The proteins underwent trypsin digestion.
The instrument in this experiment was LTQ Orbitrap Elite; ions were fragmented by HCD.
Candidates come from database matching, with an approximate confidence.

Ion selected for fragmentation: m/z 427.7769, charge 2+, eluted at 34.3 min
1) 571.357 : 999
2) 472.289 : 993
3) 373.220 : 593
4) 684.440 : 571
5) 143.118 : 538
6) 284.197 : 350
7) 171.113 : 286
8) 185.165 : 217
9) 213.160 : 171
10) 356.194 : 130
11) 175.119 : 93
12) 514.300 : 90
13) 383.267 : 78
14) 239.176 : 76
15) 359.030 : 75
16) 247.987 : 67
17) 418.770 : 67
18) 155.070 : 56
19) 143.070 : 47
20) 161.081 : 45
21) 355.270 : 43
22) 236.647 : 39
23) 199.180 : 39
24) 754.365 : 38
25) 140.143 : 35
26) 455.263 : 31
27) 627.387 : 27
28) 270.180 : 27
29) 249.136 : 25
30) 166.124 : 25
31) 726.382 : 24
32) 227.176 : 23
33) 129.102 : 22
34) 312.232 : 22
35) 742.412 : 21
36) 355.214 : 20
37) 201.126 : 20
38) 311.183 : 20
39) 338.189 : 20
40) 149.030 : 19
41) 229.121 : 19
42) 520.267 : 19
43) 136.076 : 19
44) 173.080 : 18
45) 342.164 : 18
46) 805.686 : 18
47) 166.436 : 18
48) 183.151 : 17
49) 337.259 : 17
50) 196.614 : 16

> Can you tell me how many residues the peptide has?
Residues: 8.

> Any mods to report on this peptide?
No, nothing to report.

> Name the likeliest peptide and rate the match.
GLLVVPTR
P(correct): 0.99
Not ruled out: none

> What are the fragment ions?
143.118 a2
171.113 b2
175.119 y1
185.165 int LV-CO
199.180 int LL-CO
213.160 int LV
227.176 int LL
236.647 y4(2+)
284.197 b3
355.270 a4
356.194 y3-NH3
373.220 y3
383.267 b4
418.770 precursor-H2O(2+)
455.263 y4-NH3
472.289 y4
571.357 y5
684.440 y6

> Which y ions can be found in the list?
y1, y3, y4, y5 and y6.

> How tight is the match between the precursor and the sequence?
Calculated m/z 427.7765 implies an error of +0.8 ppm.

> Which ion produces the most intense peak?
The peak at m/z 571.357 is the ion y5, which here means the last 5 residues (VVPTR), charge 1+.